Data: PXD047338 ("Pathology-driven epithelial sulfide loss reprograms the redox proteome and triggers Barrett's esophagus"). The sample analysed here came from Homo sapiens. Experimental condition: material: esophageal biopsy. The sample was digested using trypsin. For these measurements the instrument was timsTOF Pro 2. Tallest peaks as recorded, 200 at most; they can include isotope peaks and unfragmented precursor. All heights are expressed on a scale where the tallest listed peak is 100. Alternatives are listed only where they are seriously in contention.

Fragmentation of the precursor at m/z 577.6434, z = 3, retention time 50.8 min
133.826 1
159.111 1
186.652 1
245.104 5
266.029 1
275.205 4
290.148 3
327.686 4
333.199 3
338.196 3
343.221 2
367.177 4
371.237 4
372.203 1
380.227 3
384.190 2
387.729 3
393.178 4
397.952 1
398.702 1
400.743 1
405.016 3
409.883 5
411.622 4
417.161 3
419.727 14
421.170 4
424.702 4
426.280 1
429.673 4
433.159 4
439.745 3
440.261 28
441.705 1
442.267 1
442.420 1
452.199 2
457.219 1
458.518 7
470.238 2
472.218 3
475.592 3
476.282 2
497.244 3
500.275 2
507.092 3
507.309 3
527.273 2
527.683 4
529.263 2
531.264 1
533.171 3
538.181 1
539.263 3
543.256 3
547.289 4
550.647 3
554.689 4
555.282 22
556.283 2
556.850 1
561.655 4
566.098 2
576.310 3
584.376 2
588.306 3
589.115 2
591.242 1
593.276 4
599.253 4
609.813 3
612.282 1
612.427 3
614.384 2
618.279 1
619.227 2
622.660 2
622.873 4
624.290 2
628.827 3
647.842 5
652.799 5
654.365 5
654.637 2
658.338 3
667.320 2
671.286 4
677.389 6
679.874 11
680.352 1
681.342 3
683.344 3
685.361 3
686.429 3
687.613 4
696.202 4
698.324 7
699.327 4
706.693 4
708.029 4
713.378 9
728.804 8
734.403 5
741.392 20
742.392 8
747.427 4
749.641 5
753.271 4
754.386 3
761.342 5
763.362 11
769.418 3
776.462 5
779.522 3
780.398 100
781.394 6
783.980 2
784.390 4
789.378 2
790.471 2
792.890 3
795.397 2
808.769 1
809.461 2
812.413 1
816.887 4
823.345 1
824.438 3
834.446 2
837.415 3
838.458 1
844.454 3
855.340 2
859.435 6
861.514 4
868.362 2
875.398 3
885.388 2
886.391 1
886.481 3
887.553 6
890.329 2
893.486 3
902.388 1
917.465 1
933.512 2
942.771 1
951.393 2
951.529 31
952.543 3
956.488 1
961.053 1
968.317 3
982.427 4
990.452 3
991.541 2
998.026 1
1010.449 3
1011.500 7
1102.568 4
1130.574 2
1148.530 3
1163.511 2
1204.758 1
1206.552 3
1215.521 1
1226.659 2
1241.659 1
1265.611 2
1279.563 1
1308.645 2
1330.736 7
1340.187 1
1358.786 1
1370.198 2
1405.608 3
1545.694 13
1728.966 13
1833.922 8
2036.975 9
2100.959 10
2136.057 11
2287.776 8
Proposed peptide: SPLKPM[Oxidation]APIPQDPAPR
Posterior probability: 0.90
Share of listed intensity explained: 32%
Bond coverage: 6 of 15
Protein: Transforming acidic coiled-coil-containing protein 2 (TACC2, O95359)
Location: 269-284
Protein's organism: Homo sapiens
Neutral mass: 1729.908 Da
Residues the ladder does not order: S1-A7, P13-R16
Ion assignments:
780.398	y7
951.529	b9
440.261	y4
555.282	y5
741.392	b7
419.727	b8^2+
763.362	y7-NH3
742.392	b7 isotope
654.365	PLKPM[Oxidation]A internal
683.344	y6
893.486	y8
933.512	b9-H2O
556.283	y5 isotope
1241.659	y12-CH4SO